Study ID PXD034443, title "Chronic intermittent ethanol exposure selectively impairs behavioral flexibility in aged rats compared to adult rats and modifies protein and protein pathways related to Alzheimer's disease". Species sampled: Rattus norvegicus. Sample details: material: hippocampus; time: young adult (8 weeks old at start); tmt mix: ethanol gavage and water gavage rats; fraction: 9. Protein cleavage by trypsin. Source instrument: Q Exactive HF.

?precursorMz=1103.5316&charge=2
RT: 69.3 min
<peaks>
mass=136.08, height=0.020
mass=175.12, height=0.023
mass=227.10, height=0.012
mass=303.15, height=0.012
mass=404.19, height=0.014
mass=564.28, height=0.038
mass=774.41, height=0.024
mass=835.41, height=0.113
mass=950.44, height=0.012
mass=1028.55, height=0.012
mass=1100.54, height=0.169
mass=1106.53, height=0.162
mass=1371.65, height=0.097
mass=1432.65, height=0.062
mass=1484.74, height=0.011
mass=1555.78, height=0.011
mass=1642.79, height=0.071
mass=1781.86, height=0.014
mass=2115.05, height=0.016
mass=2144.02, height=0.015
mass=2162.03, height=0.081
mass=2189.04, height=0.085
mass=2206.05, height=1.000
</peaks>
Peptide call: [+42.0106]-TTYRPLPNDGVDLATSC[+57.0215]GAR - probable, 90%
Formula: C92H148N28O33S; Theoretical neutral mass: 2205.0484 Da; Mass error: +0.1 ppm; Backbone bonds with an ion: 8 of 19; Protein match: Signal-induced proliferation-associated 1 like 3 (Sipa1l3, F1LYG2); Precursor neutral mass: 2205.049 Da; Order taken from the database: T1-R4, P5-L6, P7-D9, G10-V11, T15-A19
What each peak is: parent at 2206.05; b9 at 1100.54; y11 at 1106.53; y8 at 835.41; b12 at 1371.65; y16 at 1642.79; y14 at 1432.65; b4 at 564.28; b6 at 774.41; y1 at 175.12; imm Y at 136.08; y17-NH3 at 1781.86; b2-H2O at 227.10; y9 at 950.44; b14 at 1555.78; b13 at 1484.74